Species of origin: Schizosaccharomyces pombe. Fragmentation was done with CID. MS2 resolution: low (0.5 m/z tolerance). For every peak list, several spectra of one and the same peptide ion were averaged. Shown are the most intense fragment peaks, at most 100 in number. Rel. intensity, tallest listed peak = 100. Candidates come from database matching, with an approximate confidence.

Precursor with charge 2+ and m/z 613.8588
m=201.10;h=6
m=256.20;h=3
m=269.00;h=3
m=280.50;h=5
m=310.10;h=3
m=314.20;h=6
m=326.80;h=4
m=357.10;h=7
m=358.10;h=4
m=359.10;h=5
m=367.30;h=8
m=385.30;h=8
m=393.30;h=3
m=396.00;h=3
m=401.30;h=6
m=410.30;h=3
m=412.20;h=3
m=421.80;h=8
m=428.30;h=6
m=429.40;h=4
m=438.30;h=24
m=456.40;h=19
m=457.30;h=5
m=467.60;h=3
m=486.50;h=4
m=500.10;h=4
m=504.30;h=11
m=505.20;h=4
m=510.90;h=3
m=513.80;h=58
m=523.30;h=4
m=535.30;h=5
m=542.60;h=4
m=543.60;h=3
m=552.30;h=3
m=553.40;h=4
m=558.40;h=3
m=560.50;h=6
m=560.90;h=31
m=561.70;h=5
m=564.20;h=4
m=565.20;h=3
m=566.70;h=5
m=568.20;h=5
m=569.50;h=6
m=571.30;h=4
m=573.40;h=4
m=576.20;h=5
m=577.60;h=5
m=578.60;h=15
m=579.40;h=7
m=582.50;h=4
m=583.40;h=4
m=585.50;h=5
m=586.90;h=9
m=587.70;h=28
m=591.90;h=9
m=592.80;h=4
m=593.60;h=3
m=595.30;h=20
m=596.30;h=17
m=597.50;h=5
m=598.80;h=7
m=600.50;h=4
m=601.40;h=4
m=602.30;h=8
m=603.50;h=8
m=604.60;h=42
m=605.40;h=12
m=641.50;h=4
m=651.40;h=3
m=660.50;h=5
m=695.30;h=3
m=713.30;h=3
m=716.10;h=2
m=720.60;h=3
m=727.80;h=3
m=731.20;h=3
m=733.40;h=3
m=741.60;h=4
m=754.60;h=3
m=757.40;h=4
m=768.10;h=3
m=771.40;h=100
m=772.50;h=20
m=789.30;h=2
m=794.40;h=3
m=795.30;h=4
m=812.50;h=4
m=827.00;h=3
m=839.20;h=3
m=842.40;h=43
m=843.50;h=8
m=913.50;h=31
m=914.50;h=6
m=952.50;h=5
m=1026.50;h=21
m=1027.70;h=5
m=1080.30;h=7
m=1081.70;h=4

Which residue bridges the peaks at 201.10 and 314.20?
With a residue mass of 113.08, leucine or isoleucine (L/I) matches the gap of 113.10.

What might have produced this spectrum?
TVLAAPNTALQK - secure, 99%

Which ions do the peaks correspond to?
| m/z | ion |
|---|---|
| 771.40 | y_7 |
| 513.80 | y_10++ |
| 842.40 | y_8 |
| 604.60 | parent-H2O++ |
| 913.50 | y_9 |
| 438.30 | b_5-H2O |
| 1026.50 | y_10 |
| 772.50 | y_7 isotope |
| 456.40 | b_5 |
| 421.80 | y_8++ |
| 367.30 | b_4-H2O |
| 843.50 | y_8 isotope |
| 385.30 | b_4 |
| 314.20 | b_3 |
| 914.50 | y_9 isotope |
| 428.30 | a_5 |
| 201.10 | b_2 |
| 535.30 | b_6-H2O |
| 1027.70 | y_10 isotope |
| 952.50 | b_10 |
| 553.40 | b_6 |

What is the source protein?
MAP kinase kinase skh1/pek1 (skh1, Q9Y884), residues 109 to 120.

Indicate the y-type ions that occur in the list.
y7, y8, y9 and y10.

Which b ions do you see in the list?
b2, b3, b4, b5, b6 and b10.

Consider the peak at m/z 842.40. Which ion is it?
For m/z 842.40, the assignment is y_8: the last 8 residues (APNTALQK), charge 1+.